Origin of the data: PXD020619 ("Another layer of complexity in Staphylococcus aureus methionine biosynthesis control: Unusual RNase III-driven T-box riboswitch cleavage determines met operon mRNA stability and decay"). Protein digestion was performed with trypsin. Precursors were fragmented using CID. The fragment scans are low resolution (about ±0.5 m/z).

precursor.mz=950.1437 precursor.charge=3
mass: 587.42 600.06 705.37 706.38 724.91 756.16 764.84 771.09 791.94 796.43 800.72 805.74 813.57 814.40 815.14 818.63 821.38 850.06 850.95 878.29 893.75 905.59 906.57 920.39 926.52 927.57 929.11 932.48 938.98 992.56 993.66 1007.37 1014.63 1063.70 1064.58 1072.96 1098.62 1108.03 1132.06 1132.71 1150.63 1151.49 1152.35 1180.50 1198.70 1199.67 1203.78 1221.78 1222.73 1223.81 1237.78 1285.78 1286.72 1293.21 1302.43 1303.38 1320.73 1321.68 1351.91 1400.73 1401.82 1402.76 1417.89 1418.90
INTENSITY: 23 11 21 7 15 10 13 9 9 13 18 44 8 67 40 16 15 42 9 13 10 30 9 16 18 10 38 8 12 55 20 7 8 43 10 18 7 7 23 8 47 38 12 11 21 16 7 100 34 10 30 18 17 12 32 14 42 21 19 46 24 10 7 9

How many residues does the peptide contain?
A total of 27 residues.

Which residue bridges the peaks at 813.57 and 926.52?
Difference 112.95, in line with leucine or isoleucine (L/I) (residue mass 113.08).

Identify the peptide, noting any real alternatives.
SETIRPELSNASDKVASASSLSQDEVK (0.99)

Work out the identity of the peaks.
587.42	b5
600.06	b11++
705.37	y6
706.38	y6 M+1
724.91	y14++
756.16	b14-H2O++
764.84	b14++
796.43	b7-NH3
813.57	b7
814.40	b15++
818.63	y7
850.06	b16++
893.75	b17++
905.59	y8
906.57	y8 M+1
926.52	b8
927.57	b8 M+1
929.11	b18++
992.56	y9
993.66	y9 M+1
1063.70	y10
1064.58	y10 M+1
1072.96	b21++
1150.63	y11
1151.49	y11 M+1
1180.50	b23++
1198.70	b11
1199.67	b11 M+1
1203.78	y12-H2O
1221.78	y12
1222.73	y12 M+1
1237.78	b24++
1285.78	b12
1286.72	b12 M+1
1293.21	b25-H2O++
1302.43	b25++
1320.73	y13
1321.68	y13 M+1
1351.91	b26++
1400.73	b13
1401.82	b13 M+1